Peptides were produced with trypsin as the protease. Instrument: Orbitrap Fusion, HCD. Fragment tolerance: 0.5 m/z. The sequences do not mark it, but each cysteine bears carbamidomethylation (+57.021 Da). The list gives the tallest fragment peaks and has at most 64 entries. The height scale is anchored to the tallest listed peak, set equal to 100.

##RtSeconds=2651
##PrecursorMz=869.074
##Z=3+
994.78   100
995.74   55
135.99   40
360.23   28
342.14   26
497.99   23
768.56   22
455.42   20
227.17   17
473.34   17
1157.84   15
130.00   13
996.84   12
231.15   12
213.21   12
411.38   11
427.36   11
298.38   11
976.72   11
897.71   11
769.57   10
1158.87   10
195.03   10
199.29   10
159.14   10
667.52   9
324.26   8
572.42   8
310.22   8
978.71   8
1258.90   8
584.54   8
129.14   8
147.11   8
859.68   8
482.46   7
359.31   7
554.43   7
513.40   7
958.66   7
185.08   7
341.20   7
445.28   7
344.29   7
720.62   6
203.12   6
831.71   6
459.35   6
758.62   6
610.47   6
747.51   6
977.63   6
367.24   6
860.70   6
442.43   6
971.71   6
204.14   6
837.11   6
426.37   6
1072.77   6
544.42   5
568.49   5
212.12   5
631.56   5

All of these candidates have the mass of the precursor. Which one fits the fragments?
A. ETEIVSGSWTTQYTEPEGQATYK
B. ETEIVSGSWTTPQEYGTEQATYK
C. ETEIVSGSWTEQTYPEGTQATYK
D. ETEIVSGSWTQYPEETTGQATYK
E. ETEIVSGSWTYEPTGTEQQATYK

Choice C (ETEIVSGSWTEQTYPEGTQATYK). Tally of matched b and y ions: 11 for A, 11 for B, 16 for C, 12 for D and 11 for E.

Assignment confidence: 0.99
Marked peaks: 994.78 is y9; 995.74 is y9 13C; 135.99 is imm(Y); 360.23 is b3; 342.14 is b3-H2O; 497.99 is y9 2+; 768.56 is y7; 455.42 is b4-H2O; 473.34 is b4; 1157.84 is y10; 231.15 is b2; 213.21 is b2-H2O; 411.38 is y3; 976.72 is y9-H2O; 897.71 is y8; 769.57 is y7 13C; 1158.87 is y10 13C; 159.14 is imm(W); 572.42 is b5; 310.22 is y2; 1258.90 is y11; 147.11 is y1; 482.46 is y4; 554.43 is b5-H2O; 203.12 is a2; 758.62 is y13 2+; 971.71 is b9-H2O; 1072.77 is b10-H2O; 544.42 is a5